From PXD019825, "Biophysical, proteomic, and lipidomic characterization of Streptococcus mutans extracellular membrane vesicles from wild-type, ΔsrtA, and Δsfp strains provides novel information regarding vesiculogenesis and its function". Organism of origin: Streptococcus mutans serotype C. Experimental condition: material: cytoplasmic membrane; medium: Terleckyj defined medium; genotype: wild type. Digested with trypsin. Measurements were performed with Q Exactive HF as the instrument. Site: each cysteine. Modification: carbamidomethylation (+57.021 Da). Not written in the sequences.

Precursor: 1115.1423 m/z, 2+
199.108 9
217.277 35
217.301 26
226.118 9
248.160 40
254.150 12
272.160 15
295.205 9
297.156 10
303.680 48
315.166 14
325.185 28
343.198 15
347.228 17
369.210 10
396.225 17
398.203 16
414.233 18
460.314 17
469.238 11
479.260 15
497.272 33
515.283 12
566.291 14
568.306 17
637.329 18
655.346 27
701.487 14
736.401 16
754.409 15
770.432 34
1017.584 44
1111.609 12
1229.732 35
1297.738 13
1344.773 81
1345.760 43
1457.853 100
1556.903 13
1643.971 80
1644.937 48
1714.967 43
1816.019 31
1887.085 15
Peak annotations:
y2 +TK	248.160
y3 +V	347.228
y4 +L	460.314
y6 +KL	701.487
y9 +NSD	1017.584
y11 +IV	1229.732
y12 +D	1344.773
y13 +L	1457.853
y14 +V	1556.903
y15 +S	1643.971
y16 +A	1714.967
y17 +T	1816.019
y18 +A	1887.085
b3 +VAT	272.160
b4 +A	343.198
b5 +A	414.233
b6 +T	515.283
b3-H2O	254.150
b4-H2O	325.185
b5-H2O	396.225
b6-H2O	497.272
b7-H2O	568.306
b8-H2O	655.346
b9-H2O	754.409
ATAA internal	315.166
Shortlist:
* VATAATASVLDIVNSDKLLVTK [99%]
PTMs: none
Error: +3.3 ppm
Explained intensity: 66%
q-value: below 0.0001
Protein: Large ribosomal subunit protein uL4 (rplD, A0AAX1K1J5)
Organism: Streptococcus mutans
Residues whose order the peaks leave open: V1-T3, I12-V13, N14-D16, K17-L18, T21-K22